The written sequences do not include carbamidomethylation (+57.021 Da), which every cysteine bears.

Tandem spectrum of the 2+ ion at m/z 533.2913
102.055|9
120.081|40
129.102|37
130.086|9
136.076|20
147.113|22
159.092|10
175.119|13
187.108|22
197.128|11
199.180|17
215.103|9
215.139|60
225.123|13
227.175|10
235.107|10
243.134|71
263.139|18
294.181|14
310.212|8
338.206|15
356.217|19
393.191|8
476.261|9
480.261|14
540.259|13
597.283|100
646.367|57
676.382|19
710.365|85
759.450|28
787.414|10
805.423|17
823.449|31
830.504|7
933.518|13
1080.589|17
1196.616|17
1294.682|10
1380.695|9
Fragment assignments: 175.119 -> y1 +R | 393.191 -> y3 +AM(ox) | 540.259 -> y4 +F | 597.283 -> y5 +G | 710.365 -> y6 +L | 823.449 -> y7 +I | 243.134 -> b2 +EL | 356.217 -> b3 +I | 476.261 -> y4-CH4SO | 646.367 -> y6-CH4SO | 759.450 -> y7-CH4SO | 225.123 -> b2-H2O | 338.206 -> b3-H2O | 102.055 -> a1 | 215.139 -> a2 | 199.180 -> int(LI-CO) | 227.175 -> int(LI) | 120.081 -> F immonium
Rank 1: ELILGFAM(ox)R
Match probability: 99%
Close rivals: none
Modifications: oxidation on M8
Error: -0.8 ppm
Backbone bonds with an ion: 6 of 8
Measured neutral mass: 1064.568 Da

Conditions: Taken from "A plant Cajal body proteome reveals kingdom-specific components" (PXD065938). Biological source: Nicotiana benthamiana. enzyme=trypsin. Where isotope peaks gave a fragment's charge, it was converted to its singly charged m/z.